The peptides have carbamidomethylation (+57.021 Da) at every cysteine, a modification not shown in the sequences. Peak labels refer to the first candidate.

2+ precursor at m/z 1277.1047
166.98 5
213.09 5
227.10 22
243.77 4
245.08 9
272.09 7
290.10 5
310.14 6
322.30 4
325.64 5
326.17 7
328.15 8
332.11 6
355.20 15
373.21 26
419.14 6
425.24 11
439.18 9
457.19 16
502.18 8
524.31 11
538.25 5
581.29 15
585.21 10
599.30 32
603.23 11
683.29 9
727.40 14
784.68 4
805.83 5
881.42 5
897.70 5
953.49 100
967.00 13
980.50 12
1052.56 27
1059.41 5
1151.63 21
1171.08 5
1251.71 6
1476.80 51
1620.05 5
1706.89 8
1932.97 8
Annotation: 373.21: y(3) +PEK | 599.30: y(5) +PE | 727.40: y(6) +K | 953.49: y(8) +PE | 1052.56: y(9) +V | 1151.63: y(10) +V | 1476.80: y(13) +PEV | 1706.89: y(15) +TE | 1932.97: y(17) +PE | 967.00: y(17)++ | 290.10: b(3) +SSD | 419.14: b(4) +E | 355.20: y(3)-H2O | 581.29: y(5)-H2O | 272.09: b(3)-H2O | 502.18: b(5)-H2O | 603.23: b(6)-H2O | 1059.41: b(10)-H2O | 227.10: internal PE | 245.08: internal DE | 310.14: internal TPE-H2O | 326.17: internal PEV | 328.15: internal TPE | 332.11: internal SDE | 425.24: internal PEVV | 457.19: internal PETE | 524.31: internal PEVVV | 683.29: internal PETEPE
Leading candidate: SSDETTPETEPEVVVPEKPEPEK
Confidence: almost certain
Mods: none | Calculated monoisotopic mass: 2552.2017 Da | Error: -2.7 ppm | Explained intensity: 83% | Bond coverage: 11 of 22 | Termini: one end was not made by the enzyme

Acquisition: Organism of origin: Flavobacterium johnsoniae UW101. Digested with trypsin. Note that the instrument was Orbitrap Fusion Lumos.